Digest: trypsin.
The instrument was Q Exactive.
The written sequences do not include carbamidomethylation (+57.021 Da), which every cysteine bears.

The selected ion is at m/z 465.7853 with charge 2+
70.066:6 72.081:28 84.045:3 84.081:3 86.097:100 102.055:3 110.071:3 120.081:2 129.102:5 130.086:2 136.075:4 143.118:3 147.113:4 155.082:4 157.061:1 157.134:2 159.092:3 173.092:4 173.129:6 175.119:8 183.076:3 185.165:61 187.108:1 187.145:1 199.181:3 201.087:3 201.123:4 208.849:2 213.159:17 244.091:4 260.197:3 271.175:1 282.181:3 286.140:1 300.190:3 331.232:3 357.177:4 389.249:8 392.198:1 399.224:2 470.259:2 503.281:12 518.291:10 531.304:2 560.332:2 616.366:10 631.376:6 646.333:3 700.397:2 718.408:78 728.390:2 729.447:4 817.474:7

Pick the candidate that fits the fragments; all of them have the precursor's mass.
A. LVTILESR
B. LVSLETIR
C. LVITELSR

Choice B, LVSLETIR. b and y ions matched: 4 for A, 8 for B and 4 for C.

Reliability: 99%
Assignments: Imm-V (72.08), Imm-E-H2O (84.05), Imm-L/I (86.10), Imm-E (102.06), SL-CO internal (173.13), y1+ (175.12), a2+ (185.17), VS internal (187.11), SL internal (201.12), b2+ (213.16), y2-NH3+ (271.18), b3-H2O+ (282.18), b3+ (300.19), y3+ (389.25), y4+ (518.29), y5+ (631.38), y6-H2O+ (700.40), y6+ (718.41), y7+ (817.47)